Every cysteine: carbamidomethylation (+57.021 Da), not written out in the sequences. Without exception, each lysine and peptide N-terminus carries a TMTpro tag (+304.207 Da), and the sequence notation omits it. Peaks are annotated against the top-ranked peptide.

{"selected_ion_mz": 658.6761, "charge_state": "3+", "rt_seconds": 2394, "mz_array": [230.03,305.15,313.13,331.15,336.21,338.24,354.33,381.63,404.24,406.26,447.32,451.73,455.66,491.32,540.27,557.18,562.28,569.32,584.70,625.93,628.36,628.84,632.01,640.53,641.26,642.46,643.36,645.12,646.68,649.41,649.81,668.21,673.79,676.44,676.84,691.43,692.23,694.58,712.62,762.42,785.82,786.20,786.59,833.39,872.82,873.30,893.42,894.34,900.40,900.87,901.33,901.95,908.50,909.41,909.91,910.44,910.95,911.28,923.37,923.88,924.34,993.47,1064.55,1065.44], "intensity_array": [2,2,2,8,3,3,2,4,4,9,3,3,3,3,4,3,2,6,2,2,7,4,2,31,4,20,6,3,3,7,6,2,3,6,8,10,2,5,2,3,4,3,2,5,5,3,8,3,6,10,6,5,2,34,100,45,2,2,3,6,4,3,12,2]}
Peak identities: {"y2": 331.15, "y5": 628.36, "y8": 910.44, "y9²⁺": 491.32, "y12²⁺": 642.46, "y15²⁺": 785.82, "b1": 404.24, "b4": 691.43, "b5": 762.42, "b6": 833.39, "b7": 993.47, "b8": 1064.55, "b11²⁺": 673.79, "b15²⁺": 900.87, "y2-H2O": 313.13, "y4-NH3": 540.27, "b8+i": 1065.44}
Match: VTGEAACAPQGAPERR
Match probability: 99%
Calculated monoisotopic mass: 1973.0073 Da; Intensity explained: 30%; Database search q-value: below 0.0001; Precursor neutral mass: 1973.006 Da; Order not fixed by the main ion series: T2-E4, P9-G11, A12-E14

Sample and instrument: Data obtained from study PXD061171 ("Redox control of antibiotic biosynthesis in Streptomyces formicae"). The sample analysed here came from Streptomyces formicae. Proteolytic enzyme: trypsin. Fragmentation was carried out by CID, with Orbitrap Eclipse as the instrument. The fragment scans are low resolution (about ±0.5 m/z).